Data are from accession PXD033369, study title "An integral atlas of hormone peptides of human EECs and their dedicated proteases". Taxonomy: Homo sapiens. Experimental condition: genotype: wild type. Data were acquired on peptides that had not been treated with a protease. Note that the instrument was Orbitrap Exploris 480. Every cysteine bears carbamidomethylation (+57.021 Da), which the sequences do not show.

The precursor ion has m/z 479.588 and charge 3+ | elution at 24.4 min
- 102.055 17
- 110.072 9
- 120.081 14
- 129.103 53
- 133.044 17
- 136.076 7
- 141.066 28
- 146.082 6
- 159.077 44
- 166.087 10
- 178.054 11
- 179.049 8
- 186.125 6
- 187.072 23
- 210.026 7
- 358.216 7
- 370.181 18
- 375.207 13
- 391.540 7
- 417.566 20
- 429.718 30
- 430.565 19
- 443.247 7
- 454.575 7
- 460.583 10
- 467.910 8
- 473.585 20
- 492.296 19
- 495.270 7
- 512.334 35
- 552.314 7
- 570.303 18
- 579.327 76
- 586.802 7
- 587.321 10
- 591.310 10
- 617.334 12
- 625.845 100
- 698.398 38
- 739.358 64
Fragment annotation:
- 625.845: y(11)++
- 579.327: y(5)
- 739.358: y(6)
- 159.077: a(2)
- 698.398: b(7)
- 429.718: b(8)++
- 187.072: b(2)
- 417.566: y(11)+++
- 473.585: p-H2O+++
- 492.296: y(4)
- 570.303: b(6)
- 370.181: y(6)++
- 133.044: immonium C(cam)
- 102.055: immonium E
- 120.081: immonium F
- 617.334: y(11)-NH3++
- 460.583: y(12)+++
- 166.087: y(1)
- 586.802: b(11)++
- 495.270: b(5)-H2O
- 186.125: int(GK)
Potential peptides: {"GEGRLGKCSARVF": "very high, 99%"}
Modified residues: only the fixed ones
Theoretical neutral mass: 1435.7354 Da
Share of listed intensity explained: 69%
Species: Homo sapiens
Stretches of unproven order: G3-G6, A10-R11